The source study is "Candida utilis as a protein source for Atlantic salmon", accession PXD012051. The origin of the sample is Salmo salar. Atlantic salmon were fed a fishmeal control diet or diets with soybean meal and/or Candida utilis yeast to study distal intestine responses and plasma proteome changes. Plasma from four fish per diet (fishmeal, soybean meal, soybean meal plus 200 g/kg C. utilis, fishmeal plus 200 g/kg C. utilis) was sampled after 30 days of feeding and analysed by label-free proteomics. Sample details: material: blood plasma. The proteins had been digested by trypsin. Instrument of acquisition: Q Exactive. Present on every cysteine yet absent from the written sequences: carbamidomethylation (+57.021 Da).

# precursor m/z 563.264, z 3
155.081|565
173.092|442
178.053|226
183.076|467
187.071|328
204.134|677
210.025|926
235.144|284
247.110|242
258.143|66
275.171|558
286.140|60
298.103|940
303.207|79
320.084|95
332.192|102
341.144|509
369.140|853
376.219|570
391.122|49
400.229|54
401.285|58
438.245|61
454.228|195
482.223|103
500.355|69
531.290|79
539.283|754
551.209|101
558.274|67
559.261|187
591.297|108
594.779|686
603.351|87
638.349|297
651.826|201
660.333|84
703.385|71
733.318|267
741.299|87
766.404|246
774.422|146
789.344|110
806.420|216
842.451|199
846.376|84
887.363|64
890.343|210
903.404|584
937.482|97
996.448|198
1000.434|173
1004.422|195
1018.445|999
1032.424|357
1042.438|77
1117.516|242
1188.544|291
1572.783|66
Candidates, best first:
* EADAIAVDGGEVYTAGK and a sodium ion in place of a proton (+21.982 Da), position not fixed by the fragments [high]
Neutral mass: 1686.770 Da
Annotation: {"a2": 173.09, "b2-H2O": 183.08, "AD internal": 187.07, "y2": 204.13, "y3-NH3": 258.14, "y3": 275.17, "AVD internal": 286.14, "b3-H2O": 298.10, "b4-H2O": 369.14, "y4": 376.22, "b5-H2O": 482.22, "y5": 539.28, "y11++": 559.26, "y12++": 594.78, "y6": 638.35, "y10-H2O": 1000.43, "y10": 1018.45, "b11-H2O": 1032.42, "y11": 1117.52, "y12": 1188.54}